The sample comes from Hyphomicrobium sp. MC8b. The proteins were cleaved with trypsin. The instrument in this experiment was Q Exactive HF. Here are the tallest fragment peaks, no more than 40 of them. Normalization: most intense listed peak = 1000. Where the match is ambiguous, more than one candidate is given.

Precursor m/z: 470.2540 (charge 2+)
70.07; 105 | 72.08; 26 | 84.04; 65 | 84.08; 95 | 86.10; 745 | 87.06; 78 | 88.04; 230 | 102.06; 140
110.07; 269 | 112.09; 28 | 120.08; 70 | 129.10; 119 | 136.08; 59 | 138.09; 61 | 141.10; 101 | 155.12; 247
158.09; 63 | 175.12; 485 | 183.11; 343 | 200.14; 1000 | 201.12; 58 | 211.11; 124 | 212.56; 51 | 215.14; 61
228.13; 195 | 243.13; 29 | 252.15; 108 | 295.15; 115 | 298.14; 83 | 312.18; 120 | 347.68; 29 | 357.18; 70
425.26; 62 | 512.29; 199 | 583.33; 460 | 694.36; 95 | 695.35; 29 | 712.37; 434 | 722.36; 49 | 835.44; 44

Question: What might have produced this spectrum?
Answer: NLEASLHR, probability 99%

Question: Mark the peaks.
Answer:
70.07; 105 ? | 72.08; 26 ? | 84.04; 65 imm E-H2O | 84.08; 95 ? | 86.10; 745 imm L/I | 87.06; 78 a_1 | 88.04; 230 ? | 102.06; 140 imm E
110.07; 269 imm H | 112.09; 28 imm R-NH3 | 120.08; 70 ? | 129.10; 119 ? | 136.08; 59 ? | 138.09; 61 ? | 141.10; 101 ? | 155.12; 247 ?
158.09; 63 y_1-NH3 | 175.12; 485 y_1 | 183.11; 343 int. SL-H2O | 200.14; 1000 a_2 | 201.12; 58 int. SL | 211.11; 124 b_2-NH3 | 212.56; 51 ? | 215.14; 61 int. LE-CO
228.13; 195 b_2 | 243.13; 29 int. LE | 252.15; 108 ? | 295.15; 115 y_2-NH3 | 298.14; 83 ? | 312.18; 120 y_2 | 347.68; 29 y_6-H2O++ | 357.18; 70 b_3
425.26; 62 y_3 | 512.29; 199 y_4 | 583.33; 460 y_5 | 694.36; 95 y_6-H2O | 695.35; 29 y_6-NH3 | 712.37; 434 y_6 | 722.36; 49 ? | 835.44; 44 ?